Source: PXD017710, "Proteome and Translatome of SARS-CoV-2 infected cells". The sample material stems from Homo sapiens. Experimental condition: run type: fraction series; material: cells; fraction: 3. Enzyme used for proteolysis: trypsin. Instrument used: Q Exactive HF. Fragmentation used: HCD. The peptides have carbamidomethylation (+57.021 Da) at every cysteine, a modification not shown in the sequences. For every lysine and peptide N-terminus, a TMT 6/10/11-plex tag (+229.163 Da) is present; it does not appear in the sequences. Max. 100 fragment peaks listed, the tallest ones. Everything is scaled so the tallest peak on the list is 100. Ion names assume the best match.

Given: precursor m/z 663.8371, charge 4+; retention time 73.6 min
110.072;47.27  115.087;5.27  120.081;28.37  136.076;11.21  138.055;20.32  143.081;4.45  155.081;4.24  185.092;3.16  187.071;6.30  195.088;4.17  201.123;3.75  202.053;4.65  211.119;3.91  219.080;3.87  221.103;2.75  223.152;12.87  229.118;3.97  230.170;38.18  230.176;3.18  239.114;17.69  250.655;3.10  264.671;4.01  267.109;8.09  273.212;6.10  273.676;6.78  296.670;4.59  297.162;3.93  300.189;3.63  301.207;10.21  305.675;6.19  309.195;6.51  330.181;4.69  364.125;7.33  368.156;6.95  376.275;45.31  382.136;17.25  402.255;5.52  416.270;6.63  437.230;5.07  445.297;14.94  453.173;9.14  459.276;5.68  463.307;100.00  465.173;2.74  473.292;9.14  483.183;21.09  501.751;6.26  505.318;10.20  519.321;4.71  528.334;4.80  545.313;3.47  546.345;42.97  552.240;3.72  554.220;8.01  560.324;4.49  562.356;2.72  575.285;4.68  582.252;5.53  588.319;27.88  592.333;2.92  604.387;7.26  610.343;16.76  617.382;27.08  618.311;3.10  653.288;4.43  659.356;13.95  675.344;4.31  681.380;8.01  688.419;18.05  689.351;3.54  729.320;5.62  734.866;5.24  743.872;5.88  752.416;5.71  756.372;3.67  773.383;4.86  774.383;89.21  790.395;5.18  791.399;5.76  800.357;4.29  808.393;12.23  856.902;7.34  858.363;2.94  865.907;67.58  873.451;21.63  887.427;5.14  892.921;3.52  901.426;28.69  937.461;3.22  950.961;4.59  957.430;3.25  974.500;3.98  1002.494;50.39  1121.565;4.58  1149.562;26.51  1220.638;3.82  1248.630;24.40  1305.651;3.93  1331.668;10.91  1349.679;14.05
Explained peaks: 463.307 is y2, 774.383 is b6, 865.907 is b14++, 1002.494 is b8, 110.072 is Imm-H, 376.275 is y1, 546.345 is y3-CH4SO, 230.170 is whole tag, 901.426 is b15++, 120.081 is Imm-F, 588.319 is b4, 617.382 is y4-CH4SO, 1149.562 is b9, 1248.630 is b10, 873.451 is b7, 483.183 is internal THED, 688.419 is y5-CH4SO, 239.114 is internal TH, 382.136 is internal HED, 610.343 is y3, 445.297 is y2-H2O, 1349.679 is b11, 659.356 is b5, 223.152 is y2-H2O++, 808.393 is b13++, 1331.668 is b11-H2O, 301.207 is b1, 453.173 is internal HEDA, 267.109 is internal HE, 681.380 is y4, 856.902 is b14-H2O++, 364.125 is internal HED-H2O, 368.156 is internal THE, 273.676 is y3-CH4SO++, 187.071 is internal GE, 305.675 is y3++, 273.212 is a1, 743.872 is b12++, 752.416 is y5, 459.276 is b3, 402.255 is b2, 115.087 is internal AA-CO, 734.866 is b12-H2O++, 575.285 is y9-NH3++, 296.670 is y3-H2O++, 950.961 is b16++, 1121.565 is a9, 560.324 is a4, 143.081 is internal AA, 974.500 is a8, 229.118 is internal VE, 297.162 is y3-NH3++, 211.119 is internal TH-CO, 219.080 is internal AM(ox), 1220.638 is a10, 201.123 is internal VT, 756.372 is b6-H2O, 592.333 is y3-H2O, 221.103 is internal TH-H2O
Best hit: ATGEADVEFVTHEDAVAAM(ox)SK
Assignment confidence: 0.99
Cleavages seen: 20 of 20
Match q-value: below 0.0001
From protein: Heterogeneous nuclear ribonucleoprotein H3 (HNRNPH3, P31942)
Location: 233-253